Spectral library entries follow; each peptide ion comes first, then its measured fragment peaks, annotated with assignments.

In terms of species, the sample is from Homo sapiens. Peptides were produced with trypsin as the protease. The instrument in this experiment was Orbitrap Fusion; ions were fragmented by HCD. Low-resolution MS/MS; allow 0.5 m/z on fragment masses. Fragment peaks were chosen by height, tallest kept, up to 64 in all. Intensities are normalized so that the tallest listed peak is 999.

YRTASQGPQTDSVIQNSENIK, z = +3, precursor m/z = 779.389
(129.1 394) "y1-H2O"
(130.0 183)
(147.1 324) "y1"
(172.2 206)
(175.1 201)
(185.1 224)
(201.1 146)
(213.1 124)
(226.2 200)
(228.1 188)
(242.3 171)
(244.1 150)
(321.2 104)
(365.1 101)
(367.2 94)
(374.2 122) "y3"
(382.7 112) "b7++"
(384.1 93)
(408.5 95)
(412.3 94)
(486.4 149)
(492.0 137)
(495.2 165) "b9++"
(499.4 116)
(500.2 140)
(537.2 152)
(546.2 137) "b10++"
(585.4 180)
(590.4 238) "y5"
(592.4 206)
(629.0 309)
(637.9 317) "b12-H2O++"
(665.3 183) "y12-H2O++"
(673.4 179)
(686.0 184)
(687.1 217)
(704.3 482) "y6"
(707.2 522)
(764.3 457) "b7"
(815.4 356) "y15++"
(825.7 173)
(826.5 179)
(832.4 591) "y7"
(833.4 249) "y7 iso1"
(867.5 146)
(926.1 144)
(934.1 156)
(945.5 999) "y8"
(946.5 475) "y8 iso1"
(989.5 346) "b9"
(990.6 157) "b9 iso1"
(1000.2 127) "y19-H2O++"
(1044.6 260) "y9"
(1045.7 106) "y9 iso1"
(1054.8 120)
(1055.7 161)
(1090.5 125) "b10"
(1131.7 243) "y10"
(1217.6 87)
(1246.7 104) "y11"
(1346.7 101)
(1348.0 167)
(1391.7 114) "b13"
(1392.9 180)
Estimated probability: 99%

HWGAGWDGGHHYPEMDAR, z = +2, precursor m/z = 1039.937
(175.1 182) "y1"
(216.1 62)
(246.2 670) "y2"
(247.1 107)
(248.1 74)
(272.2 64)
(296.2 133) "a2"
(314.1 65)
(324.2 196) "b2"
(361.1 72) "y3"
(362.2 54)
(381.2 53) "b3"
(421.1 63)
(475.2 73) "y4-NH3"
(477.2 64)
(508.1 60)
(522.5 59)
(530.2 56)
(560.2 61)
(592.4 100)
(602.3 74)
(620.3 79)
(629.9 64)
(647.5 123)
(682.4 73)
(692.3 63)
(718.3 382) "y6"
(772.3 106)
(773.4 101)
(783.8 90)
(784.4 88)
(785.4 77)
(810.4 111) "b7"
(817.3 86)
(878.6 97) "y16++"
(881.4 163) "y7"
(892.8 108)
(893.6 101)
(918.3 537)
(919.3 328)
(962.9 137)
(971.2 178)
(971.9 277) "y17++"
(973.3 159)
(1021.5 431)
(1022.4 165)
(1031.2 297) "precursor-H2O++"
(1107.7 62)
(1141.5 59)
(1173.7 71)
(1174.7 59)
(1179.8 67)
(1196.9 59)
(1269.5 193) "y11"
(1270.5 82) "y11 iso1"
(1281.5 999)
(1282.5 713)
(1283.5 332)
(1284.5 125)
(1306.4 82)
(1361.6 109) "b12"
(1362.6 92) "b12 iso1"
(1385.6 70)
(1834.8 70)
Estimated probability: 99%